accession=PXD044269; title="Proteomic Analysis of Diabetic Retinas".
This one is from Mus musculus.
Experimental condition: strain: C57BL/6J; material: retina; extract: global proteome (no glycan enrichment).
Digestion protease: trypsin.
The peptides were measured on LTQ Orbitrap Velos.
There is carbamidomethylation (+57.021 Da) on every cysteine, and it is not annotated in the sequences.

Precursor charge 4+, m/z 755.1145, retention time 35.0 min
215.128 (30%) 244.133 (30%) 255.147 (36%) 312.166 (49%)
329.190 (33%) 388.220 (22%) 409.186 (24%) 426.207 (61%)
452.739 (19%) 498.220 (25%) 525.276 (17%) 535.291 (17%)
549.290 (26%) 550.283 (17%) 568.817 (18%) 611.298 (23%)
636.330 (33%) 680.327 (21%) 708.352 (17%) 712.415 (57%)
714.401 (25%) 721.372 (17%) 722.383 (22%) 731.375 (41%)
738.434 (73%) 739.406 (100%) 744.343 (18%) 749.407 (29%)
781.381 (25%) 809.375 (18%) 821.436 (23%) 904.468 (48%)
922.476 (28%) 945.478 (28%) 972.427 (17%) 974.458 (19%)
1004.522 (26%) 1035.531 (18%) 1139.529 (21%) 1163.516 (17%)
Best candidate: YRLPSNVDQSALSCSLSADGM(+15.99)LTFSGPK (0.90)
Modifications: oxidation on M21
Chemical formula: C128H205N35O45S2
Theoretical neutral mass: 3016.4270 Da
Precursor mass error: +0.6 ppm
Matched intensity: 16%
Protein's organism: Mus musculus
Neutral mass: 3016.429 Da
Stretches of unproven order: Y1-N6, V7-D8, Q9-S17, A18-M21, S25-K28
Ions assigned:
388.220 y4
535.291 y5
636.330 y6
749.407 y7
1139.529 y11
731.375 b6
945.478 b8